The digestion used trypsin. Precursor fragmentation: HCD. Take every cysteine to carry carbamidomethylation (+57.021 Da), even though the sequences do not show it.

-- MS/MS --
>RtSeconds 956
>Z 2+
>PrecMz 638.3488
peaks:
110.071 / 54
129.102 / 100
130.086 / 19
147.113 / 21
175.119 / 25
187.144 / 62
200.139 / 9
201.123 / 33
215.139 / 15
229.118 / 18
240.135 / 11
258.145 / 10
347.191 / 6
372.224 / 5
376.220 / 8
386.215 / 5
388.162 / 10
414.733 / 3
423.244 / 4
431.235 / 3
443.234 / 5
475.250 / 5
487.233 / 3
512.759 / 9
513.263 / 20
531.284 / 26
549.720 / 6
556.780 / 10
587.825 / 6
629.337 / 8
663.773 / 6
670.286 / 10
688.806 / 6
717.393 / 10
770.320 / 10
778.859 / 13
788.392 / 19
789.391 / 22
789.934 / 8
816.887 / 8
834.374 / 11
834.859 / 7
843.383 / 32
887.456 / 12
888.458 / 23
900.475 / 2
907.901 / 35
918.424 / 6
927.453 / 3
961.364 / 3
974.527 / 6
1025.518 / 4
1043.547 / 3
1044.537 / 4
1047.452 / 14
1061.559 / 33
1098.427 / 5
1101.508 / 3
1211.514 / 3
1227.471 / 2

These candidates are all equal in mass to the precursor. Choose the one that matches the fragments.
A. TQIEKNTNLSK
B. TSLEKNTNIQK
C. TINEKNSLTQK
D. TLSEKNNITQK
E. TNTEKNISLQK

Option D. Number of matched b and y ions: 2 for A, 6 for B, 7 for C, 10 for D and 3 for E.

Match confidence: 99%
Interpreted peaks: {"y1-H2O": 129.102, "y1-NH3": 130.086, "y1": 147.113, "a2": 187.144, "b2": 215.139, "y2-NH3": 258.145, "y3": 376.220, "y7-NH3^2": 414.733, "y7^2": 423.244, "y9^2": 531.284, "b10-NH3^2": 556.780, "y10^2": 587.825, "y6": 717.393, "b8": 900.475, "y8": 974.527, "y9-H2O": 1043.547, "y9-NH3": 1044.537, "y9": 1061.559}